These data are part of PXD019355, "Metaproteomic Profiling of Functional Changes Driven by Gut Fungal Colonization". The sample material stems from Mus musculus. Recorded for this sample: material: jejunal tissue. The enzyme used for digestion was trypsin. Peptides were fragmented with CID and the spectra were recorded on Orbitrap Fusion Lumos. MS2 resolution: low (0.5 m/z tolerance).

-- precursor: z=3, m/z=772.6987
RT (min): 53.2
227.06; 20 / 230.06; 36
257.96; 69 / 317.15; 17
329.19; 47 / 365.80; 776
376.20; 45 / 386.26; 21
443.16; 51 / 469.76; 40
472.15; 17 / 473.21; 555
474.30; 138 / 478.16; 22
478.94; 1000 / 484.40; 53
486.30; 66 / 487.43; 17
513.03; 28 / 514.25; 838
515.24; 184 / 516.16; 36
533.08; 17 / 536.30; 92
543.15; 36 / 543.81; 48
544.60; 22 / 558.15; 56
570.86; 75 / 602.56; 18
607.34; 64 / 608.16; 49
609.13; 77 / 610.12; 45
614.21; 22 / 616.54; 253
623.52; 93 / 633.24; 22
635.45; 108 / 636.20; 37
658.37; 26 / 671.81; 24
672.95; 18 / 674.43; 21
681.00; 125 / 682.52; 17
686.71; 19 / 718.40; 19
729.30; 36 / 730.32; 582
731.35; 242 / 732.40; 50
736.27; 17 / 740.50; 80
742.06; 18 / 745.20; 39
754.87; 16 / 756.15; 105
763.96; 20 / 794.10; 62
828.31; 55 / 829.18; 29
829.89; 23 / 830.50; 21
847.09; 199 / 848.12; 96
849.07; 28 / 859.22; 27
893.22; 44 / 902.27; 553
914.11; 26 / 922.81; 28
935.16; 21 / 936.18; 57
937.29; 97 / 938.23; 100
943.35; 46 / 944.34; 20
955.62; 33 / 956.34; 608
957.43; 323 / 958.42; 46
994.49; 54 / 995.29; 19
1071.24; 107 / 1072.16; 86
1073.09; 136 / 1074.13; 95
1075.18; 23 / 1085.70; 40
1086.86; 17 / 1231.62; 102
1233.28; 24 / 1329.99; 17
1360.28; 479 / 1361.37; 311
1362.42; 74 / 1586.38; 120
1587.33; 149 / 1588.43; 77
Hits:
- [TMT6plex]-VGGAPGC[Carbamidomethyl]DQC[Carbamidomethyl]EPEPC[Carbamidomethyl]PK[TMT6plex]	99%
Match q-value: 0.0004 | Neutral mass: 2315.074 Da | Order not shown by the fragments: P5-C7
Ions assigned: 376.20: y1, 473.21: y2, 633.24: y3, 730.32: y4, 365.80: y4++, 859.22: y5, 956.34: y6, 478.94: y6++, 543.15: y7++, 623.52: y8++, 902.27: y13++, 937.29: y14++, 994.49: y16++, 329.19: b1, 386.26: b2, 443.16: b3, 514.25: b4, 828.31: b7, 943.35: b8, 1071.24: b9, 536.30: b9++, 1231.62: b10, 616.54: b10++, 1360.28: b11, 681.00: b11++, 729.30: b12++, 1586.38: b13, 938.23: y6-H2O, 474.30: y2 M+1, 515.24: b4 M+1, 731.35: y4 M+1, 829.18: b7 M+1, 944.34: b8 M+1, 957.43: y6 M+1, 1072.16: b9 M+1, 1361.37: b11 M+1